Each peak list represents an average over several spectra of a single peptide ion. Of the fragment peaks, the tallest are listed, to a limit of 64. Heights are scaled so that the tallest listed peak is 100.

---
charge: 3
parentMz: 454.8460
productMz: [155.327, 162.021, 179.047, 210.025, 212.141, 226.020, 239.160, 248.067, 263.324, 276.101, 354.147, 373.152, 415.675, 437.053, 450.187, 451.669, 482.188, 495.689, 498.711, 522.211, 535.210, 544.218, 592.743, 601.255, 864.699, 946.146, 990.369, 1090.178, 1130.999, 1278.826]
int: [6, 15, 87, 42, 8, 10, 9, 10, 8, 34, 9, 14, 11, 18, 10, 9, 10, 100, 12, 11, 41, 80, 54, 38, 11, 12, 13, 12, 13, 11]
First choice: SC(+57.02)DKTHTC(+57.02)PPC(+57.02)
P(correct): 0.99
PTMs: carbamidomethylation on C2, carbamidomethylation on C8 and carbamidomethylation on C11 | Theoretical neutral mass: 1361.5162 Da | Intensity explained: 62% | Cleavages seen: 5 of 10 | Order taken from the database: S1-C2, D3-T7
What each peak is:
| m/z | ion |
|---|---|
| 179.047 | y1 |
| 248.067 | b2 |
| 276.101 | y2 |
| 373.152 | y3 |
| 415.675 | b7++ |
| 495.689 | b8++ |
| 535.210 | b9-H2O++ |
| 544.218 | b9++ |
| 592.743 | b10++ |
| 990.369 | b8 |

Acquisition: Fragmentation technique: HCD.